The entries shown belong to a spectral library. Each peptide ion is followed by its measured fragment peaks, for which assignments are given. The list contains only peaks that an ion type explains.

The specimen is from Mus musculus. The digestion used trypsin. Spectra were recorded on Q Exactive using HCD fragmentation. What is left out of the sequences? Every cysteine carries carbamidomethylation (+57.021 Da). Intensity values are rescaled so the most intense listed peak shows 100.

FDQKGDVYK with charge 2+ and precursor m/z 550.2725
84.045, 11 <immonium Q-17>
84.081, 58 <immonium K-17>
101.071, 10 <immonium Q>
120.080, 100 <immonium F>
129.102, 59 <y1-18>
130.086, 40 <y1-17>
136.075, 38 <immonium Y>
147.112, 55 <y1>
244.092, 13 <int DQ>
263.102, 8 <b2>
272.123, 7 <int GDV>
280.129, 10 <b5-17(2+)>
292.164, 5 <y2-18>
301.149, 5 <int KGD>
310.175, 23 <y2>
337.149, 4 <b6-18(2+)>
391.159, 6 <b3>
400.218, 7 <int KGDV>
409.243, 13 <y3>
410.220, 21 <y7-18(2+)>
410.713, 31 <y7-17(2+)>
419.225, 7 <y7(2+)>
429.208, 4 <int DQKG>
468.227, 5 <y8-17(2+)>
476.740, 20 <y8(2+)>
563.281, 6 <y5-18>
581.291, 31 <y5>
691.298, 4 <b6>
709.386, 24 <y6>
762.375, 5 <a7>
790.369, 8 <b7>
819.429, 4 <y7-18>
820.419, 5 <y7-17>
837.439, 6 <y7>
952.469, 10 <y8>
Match probability: 99%